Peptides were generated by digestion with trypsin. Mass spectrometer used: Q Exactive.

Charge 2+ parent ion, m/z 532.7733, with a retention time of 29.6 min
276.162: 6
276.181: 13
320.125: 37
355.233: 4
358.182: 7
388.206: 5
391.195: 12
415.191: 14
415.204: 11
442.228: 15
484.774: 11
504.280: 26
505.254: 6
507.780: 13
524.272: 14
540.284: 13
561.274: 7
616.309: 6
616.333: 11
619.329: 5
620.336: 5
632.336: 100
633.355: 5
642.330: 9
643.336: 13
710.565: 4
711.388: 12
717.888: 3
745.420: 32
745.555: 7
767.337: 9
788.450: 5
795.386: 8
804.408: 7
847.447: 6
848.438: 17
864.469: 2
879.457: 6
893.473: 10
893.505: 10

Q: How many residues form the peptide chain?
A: It has 9 residues.

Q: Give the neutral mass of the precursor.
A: It comes to 1063.532 Da, via (m/z − 1.00728) × 2.

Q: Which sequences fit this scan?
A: GDFIQIDTR
Estimated confidence: 99%
Could also be: n/a

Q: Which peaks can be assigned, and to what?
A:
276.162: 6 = y2
276.181: 13 = unassigned
320.125: 37 = b3
355.233: 4 = int(IQI)
358.182: 7 = unassigned
388.206: 5 = unassigned
391.195: 12 = y3
415.191: 14 = unassigned
415.204: 11 = b4-H2O
442.228: 15 = unassigned
484.774: 11 = unassigned
504.280: 26 = y4
505.254: 6 = unassigned
507.780: 13 = unassigned
524.272: 14 = unassigned
540.284: 13 = unassigned
561.274: 7 = b5
616.309: 6 = unassigned
616.333: 11 = unassigned
619.329: 5 = unassigned
620.336: 5 = unassigned
632.336: 100 = y5
633.355: 5 = unassigned
642.330: 9 = unassigned
643.336: 13 = unassigned
710.565: 4 = unassigned
711.388: 12 = unassigned
717.888: 3 = unassigned
745.420: 32 = y6
745.555: 7 = unassigned
767.337: 9 = unassigned
788.450: 5 = unassigned
795.386: 8 = unassigned
804.408: 7 = unassigned
847.447: 6 = unassigned
848.438: 17 = unassigned
864.469: 2 = unassigned
879.457: 6 = unassigned
893.473: 10 = unassigned
893.505: 10 = unassigned